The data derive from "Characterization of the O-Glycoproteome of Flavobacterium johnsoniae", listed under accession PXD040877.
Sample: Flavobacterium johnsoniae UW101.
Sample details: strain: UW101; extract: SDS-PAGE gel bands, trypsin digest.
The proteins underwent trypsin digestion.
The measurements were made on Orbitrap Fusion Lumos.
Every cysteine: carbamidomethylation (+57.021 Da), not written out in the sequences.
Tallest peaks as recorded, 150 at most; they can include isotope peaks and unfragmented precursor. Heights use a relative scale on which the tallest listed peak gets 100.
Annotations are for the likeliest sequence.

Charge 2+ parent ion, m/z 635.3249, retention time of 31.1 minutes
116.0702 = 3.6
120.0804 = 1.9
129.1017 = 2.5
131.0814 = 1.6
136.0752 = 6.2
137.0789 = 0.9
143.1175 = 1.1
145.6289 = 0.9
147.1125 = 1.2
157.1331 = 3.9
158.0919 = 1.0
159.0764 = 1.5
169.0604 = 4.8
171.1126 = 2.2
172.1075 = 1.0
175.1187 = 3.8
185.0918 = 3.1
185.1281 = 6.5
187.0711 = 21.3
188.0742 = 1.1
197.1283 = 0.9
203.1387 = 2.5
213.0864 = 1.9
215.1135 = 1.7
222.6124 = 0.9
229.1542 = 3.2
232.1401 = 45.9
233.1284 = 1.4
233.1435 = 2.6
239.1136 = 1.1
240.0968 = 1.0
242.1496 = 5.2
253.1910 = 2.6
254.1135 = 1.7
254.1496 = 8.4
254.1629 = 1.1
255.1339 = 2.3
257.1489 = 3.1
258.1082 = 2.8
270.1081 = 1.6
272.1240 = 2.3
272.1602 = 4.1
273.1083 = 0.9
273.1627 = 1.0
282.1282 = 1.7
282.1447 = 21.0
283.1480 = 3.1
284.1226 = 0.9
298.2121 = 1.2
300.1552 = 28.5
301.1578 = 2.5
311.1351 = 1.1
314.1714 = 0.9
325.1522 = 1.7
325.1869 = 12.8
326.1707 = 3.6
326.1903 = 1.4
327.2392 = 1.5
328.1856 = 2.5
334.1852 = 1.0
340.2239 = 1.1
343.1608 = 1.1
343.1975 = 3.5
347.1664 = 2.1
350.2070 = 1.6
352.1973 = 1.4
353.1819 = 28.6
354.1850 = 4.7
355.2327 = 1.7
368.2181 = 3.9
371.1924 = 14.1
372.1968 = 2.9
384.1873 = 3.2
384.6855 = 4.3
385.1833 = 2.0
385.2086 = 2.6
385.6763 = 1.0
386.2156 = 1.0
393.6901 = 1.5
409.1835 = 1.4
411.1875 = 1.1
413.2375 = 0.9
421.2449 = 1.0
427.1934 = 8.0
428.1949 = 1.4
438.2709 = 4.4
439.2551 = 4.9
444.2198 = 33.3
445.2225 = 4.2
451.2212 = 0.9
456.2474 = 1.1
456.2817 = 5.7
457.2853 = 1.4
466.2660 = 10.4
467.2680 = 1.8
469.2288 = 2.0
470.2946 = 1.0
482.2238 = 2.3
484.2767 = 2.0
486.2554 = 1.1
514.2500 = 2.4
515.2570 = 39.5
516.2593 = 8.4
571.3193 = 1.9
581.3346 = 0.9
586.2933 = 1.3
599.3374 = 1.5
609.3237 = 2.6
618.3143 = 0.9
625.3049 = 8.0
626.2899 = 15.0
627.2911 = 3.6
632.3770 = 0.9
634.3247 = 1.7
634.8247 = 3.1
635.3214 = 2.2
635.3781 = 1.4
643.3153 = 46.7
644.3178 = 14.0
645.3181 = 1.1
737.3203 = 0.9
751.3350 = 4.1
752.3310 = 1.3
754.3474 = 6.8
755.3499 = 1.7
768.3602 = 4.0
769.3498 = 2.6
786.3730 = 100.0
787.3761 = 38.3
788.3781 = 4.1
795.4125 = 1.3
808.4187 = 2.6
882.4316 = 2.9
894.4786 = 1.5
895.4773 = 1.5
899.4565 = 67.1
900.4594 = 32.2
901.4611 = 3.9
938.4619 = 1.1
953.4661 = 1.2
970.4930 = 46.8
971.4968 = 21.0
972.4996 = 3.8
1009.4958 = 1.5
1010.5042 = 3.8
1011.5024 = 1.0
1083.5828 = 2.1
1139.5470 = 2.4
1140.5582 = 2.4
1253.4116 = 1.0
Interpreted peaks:
175.1187 y1 +R
232.1401 y2 +G
347.1664 y3 +D
444.2198 y4 +P
515.2570 y5 +A
643.3153 y6 +Q
786.3730 y7 +E[Methyl]
393.6901 y7++
899.4565 y8 +L
970.4930 y9 +A
1083.5828 y10 +L
187.0711 b2 +EG
300.1552 b3 +L
371.1924 b4 +A
484.2767 b5 +L
158.0919 y1-NH3
215.1135 y2-NH3
427.1934 y4-NH3
625.3049 y6-H2O
626.2899 y6-NH3
768.3602 y7-H2O
769.3498 y7-NH3
384.6855 y7-H2O++
882.4316 y8-NH3
953.4661 y9-NH3
169.0604 b2-H2O
282.1447 b3-H2O
353.1819 b4-H2O
466.2660 b5-H2O
609.3237 b6-H2O
808.4187 b8-H2O
159.0764 a2
272.1602 a3
343.1975 a4
456.2817 a5
635.3214 precursor++
143.1175 internal GL-CO
157.1331 internal LA-CO
171.1126 internal GL
185.0918 internal PD-CO
185.1281 internal LA
213.0864 internal PD
229.1542 internal LE[Methyl]-CO
242.1496 internal GLA
254.1135 internal E[Methyl]Q-H2O
257.1489 internal LE[Methyl]
270.1081 internal PDG
272.1240 internal E[Methyl]Q
284.1226 internal APD
298.2121 internal LAL
325.1522 internal E[Methyl]QA-H2O
328.1856 internal ALE[Methyl]
343.1608 internal E[Methyl]QA
355.2327 internal GLAL
385.2086 internal LE[Methyl]Q
456.2474 internal ALE[Methyl]Q
188.0742 b2 13C
233.1435 y2 13C
273.1627 a3 13C
283.1480 b3-H2O 13C
301.1578 b3 13C
354.1850 b4-H2O 13C
372.1968 b4 13C
385.1833 y7-H2O++ 13C
386.2156 internal LE[Methyl]Q 13C
428.1949 y4-NH3 13C
445.2225 y4 13C
457.2853 a5 13C
467.2680 b5-H2O 13C
516.2593 y5 13C
627.2911 y6-NH3 13C
644.3178 y6 13C
645.3181 y6 13C2
787.3761 y7 13C
788.3781 y7 13C2
900.4594 y8 13C
901.4611 y8 13C2
971.4968 y9 13C
972.4996 y9 13C2
Top hit: EGLALE[Methyl]QAPDGR
Assignment confidence: high
Molecular formula: C53H88N16O20
Theoretical neutral mass: 1268.6361 Da
Cleavages seen: 10 of 11
Protein: Carbohydrate binding module family 6 protein (Fjoh_3324, A5FEN6)
Protein positions: 46-57
Observed mass: 1268.635 Da
Residues the ladder does not order: E1-G2